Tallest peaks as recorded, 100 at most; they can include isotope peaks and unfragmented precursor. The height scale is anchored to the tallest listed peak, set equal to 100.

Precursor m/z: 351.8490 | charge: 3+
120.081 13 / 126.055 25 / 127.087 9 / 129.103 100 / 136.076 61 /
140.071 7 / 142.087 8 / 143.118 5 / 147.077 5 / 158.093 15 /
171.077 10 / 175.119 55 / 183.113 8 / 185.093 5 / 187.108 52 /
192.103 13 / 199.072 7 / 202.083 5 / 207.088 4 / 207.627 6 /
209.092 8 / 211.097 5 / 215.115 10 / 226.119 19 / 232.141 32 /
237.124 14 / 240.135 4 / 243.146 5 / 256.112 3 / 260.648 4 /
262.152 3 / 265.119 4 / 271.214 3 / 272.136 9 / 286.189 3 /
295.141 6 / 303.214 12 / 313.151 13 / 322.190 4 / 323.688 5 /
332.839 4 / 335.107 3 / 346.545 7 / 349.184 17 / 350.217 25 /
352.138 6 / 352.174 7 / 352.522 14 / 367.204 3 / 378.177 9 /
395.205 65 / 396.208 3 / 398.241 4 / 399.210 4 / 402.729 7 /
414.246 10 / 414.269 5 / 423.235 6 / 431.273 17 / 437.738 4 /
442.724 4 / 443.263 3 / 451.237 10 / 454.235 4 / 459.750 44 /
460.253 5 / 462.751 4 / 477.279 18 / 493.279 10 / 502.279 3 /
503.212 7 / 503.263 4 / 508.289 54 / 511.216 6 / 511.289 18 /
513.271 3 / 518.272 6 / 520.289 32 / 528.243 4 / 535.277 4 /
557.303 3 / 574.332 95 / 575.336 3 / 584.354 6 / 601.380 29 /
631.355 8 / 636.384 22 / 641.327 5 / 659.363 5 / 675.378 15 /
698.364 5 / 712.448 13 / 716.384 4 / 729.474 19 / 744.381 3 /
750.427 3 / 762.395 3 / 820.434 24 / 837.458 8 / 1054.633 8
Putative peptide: ESSNKIYGR
Match probability: 99%
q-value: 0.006
Protein: Fatty-acid amide hydrolase 2 (FAAH2, Q6GMR7)
Location: 184-192
Species: Homo sapiens
Order not fixed by the main ion series: none
Fragment assignments:
175.12,y1
232.14,y2
395.21,y3
508.29,y4
636.38,y5
750.43,y6
837.46,y7
462.75,y8++
158.09,y1-NH3
215.12,y2-NH3
378.18,y3-NH3
367.20,y6-NH3++
820.43,y7-NH3
454.24,y8-NH3++
199.07,b2-H2O
528.24,b5-H2O
265.12,b5-NH3++
641.33,b6-H2O
443.26,int(SNKI)
136.08,Y immonium
396.21,y3 isotope

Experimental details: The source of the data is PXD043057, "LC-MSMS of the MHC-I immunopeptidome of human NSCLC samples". The biological source of the sample is Homo sapiens. Sample conditions: material: lung tumor tissue; clinical group: non-small cell lung carcinoma; extract: MHC class I immunoprecipitation (W6/32), eluted peptides. Digestion enzyme: none used. Instrument = orbitrap.